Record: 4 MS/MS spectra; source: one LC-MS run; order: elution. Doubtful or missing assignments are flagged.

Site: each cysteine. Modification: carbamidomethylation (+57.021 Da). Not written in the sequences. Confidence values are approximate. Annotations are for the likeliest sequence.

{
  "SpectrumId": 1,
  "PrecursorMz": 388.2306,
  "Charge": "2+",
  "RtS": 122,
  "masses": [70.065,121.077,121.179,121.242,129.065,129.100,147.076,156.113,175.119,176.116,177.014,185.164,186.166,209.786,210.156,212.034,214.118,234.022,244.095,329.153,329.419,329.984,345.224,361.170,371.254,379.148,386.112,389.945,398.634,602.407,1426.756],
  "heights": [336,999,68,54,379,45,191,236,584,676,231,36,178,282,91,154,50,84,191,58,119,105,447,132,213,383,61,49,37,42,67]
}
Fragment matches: none
Interpretation: not identified

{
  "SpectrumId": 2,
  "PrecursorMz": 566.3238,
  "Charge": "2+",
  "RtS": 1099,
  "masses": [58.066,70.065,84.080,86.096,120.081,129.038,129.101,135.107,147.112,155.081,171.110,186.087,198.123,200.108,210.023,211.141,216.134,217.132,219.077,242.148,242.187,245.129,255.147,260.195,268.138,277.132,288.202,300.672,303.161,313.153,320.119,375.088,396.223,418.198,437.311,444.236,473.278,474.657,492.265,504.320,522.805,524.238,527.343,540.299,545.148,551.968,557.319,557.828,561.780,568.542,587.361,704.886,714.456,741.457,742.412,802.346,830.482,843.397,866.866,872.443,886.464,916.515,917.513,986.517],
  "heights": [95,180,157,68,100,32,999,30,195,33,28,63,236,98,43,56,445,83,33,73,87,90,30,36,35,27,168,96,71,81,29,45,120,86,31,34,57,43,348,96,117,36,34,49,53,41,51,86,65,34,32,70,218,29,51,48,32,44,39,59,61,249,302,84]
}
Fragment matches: 147.112 -> y1, 260.195 -> y2, 504.320 -> y4, 714.456 -> y6, 916.515 -> y8, 522.805 -> y9^2, 216.134 -> b2, 303.161 -> b3, 418.198 -> b4, 872.443 -> b8, 129.101 -> y1-H2O, 242.187 -> y2-H2O, 198.123 -> b2-H2O, 557.319 -> precursor-H2O^2, 70.065 -> immonium P, 84.080 -> immonium K-NH3, 86.096 -> immonium L/I
Interpretation: SKSDPIMLLK - 99%
Modified residues: none | Intensity explained: 51% | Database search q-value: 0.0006

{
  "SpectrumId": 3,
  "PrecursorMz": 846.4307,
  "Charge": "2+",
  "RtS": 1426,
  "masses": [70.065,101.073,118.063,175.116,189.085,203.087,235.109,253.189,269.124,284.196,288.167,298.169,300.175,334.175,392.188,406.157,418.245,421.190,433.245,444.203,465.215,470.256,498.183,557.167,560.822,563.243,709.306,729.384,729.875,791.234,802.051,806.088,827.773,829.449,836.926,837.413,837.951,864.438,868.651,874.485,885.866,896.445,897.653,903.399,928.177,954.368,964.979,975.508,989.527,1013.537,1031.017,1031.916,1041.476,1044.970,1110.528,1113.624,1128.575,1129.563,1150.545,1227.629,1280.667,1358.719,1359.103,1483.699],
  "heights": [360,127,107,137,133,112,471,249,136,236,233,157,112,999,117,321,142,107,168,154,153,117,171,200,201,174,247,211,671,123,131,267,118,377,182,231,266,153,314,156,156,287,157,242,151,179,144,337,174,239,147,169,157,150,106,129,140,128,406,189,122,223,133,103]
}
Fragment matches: 175.116 -> y1, 1013.537 -> y9, 1128.575 -> y10, 1227.629 -> y11, 729.384 -> y13^2, 235.109 -> b2, 334.175 -> b3, 465.215 -> b4, 470.256 -> y8-NH3^2, 837.413 -> precursor-H2O^2
Interpretation: AYVMVDGVFHGVLER - 90%
Modified residues: none | Intensity explained: 22% | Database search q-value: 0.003

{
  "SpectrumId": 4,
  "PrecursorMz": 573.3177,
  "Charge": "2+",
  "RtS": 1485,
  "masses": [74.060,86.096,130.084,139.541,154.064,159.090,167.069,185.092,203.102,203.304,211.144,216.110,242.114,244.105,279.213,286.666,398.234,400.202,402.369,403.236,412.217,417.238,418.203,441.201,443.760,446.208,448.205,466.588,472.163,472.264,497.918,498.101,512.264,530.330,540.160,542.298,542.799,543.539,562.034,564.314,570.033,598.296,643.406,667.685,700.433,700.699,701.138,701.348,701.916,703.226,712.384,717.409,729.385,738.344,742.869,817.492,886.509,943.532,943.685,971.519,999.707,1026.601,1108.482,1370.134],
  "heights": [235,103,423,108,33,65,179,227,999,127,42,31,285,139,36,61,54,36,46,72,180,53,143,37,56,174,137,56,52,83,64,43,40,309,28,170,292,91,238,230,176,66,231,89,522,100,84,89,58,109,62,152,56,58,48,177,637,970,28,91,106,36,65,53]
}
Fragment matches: 417.238 -> y3, 530.330 -> y4, 643.406 -> y5, 700.433 -> y6, 886.509 -> y7, 443.760 -> y7^2, 943.532 -> y8, 472.264 -> y8^2, 203.102 -> b2, 446.208 -> b4, 729.385 -> b7, 971.519 -> b9, 185.092 -> b2-H2O, 242.114 -> b3-H2O, 598.296 -> b6-H2O, 74.060 -> a1, 564.314 -> precursor-H2O^2, 216.110 -> internal-GW-CO, 244.105 -> internal-GW, 86.096 -> immonium L/I, 159.090 -> immonium W
Interpretation: TTGWGILEIR - 99%
Modified residues: none | Intensity explained: 57% | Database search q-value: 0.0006

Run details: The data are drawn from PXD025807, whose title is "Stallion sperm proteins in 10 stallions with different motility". Organism: Equus caballus. Conditions of this sample: material: spermatozoa; method: reversed-phase UHPLC, positive ESI, Q-TOF, auto MS/MS, label-free. The proteins had been digested by trypsin. The data were collected using CID fragmentation.